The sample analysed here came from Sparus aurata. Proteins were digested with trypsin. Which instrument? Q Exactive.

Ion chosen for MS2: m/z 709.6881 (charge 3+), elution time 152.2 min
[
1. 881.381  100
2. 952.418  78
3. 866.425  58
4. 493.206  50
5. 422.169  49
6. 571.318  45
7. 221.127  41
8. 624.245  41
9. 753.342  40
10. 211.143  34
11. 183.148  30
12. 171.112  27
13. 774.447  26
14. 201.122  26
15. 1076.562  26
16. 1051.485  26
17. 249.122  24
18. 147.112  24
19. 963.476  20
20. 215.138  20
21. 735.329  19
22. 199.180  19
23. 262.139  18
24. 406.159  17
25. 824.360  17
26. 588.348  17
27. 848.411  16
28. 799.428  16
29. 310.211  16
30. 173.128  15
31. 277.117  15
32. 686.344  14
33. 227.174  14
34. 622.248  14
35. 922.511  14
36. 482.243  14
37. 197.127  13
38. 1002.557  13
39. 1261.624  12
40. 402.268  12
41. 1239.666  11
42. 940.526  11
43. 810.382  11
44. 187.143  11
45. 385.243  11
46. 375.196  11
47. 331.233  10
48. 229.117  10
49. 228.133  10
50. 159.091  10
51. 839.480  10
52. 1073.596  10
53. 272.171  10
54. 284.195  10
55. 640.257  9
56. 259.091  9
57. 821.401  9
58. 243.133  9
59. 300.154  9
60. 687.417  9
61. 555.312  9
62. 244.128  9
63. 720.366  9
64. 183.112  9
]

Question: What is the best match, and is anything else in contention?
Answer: LSFEEFLPLVAGLSMAC[+57.0215]DK [confident, 99%]

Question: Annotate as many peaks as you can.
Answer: 147.112 y(1)+, 173.128 a(2)+, 183.112 b(2)-H2O+, 183.148 int. LP-CO, 201.122 b(2)+, 211.143 int. LP, 228.133 int. VAG, 244.128 y(2)-H2O+, 249.122 int. FE-CO, 259.091 int. EE, 262.139 y(2)+, 277.117 int. FE, 310.211 int. PLV, 406.159 int. FEE, 422.169 y(3)+, 493.206 y(4)+, 624.245 y(5)+, 735.329 b(6)-H2O+, 753.342 b(6)+, 824.360 y(7)+, 848.411 b(7)-H2O+, 866.425 b(7)+, 881.381 y(8)+, 952.418 y(9)+, 963.476 b(8)+, 1051.485 y(10)+, 1076.562 b(9)+, 1261.624 y(12)+
Further peaks fit a co-eluting peptide: GLLTPGTSLVLLEAQAATGFVIDPVNNK/4 at m/z 710.40, with 171.112 b(2)+, 284.195 b(3)+, 375.196 y(3)+, 385.243 b(4)+, 571.318 y(5)+, 686.344 y(6)+, 799.428 y(7)+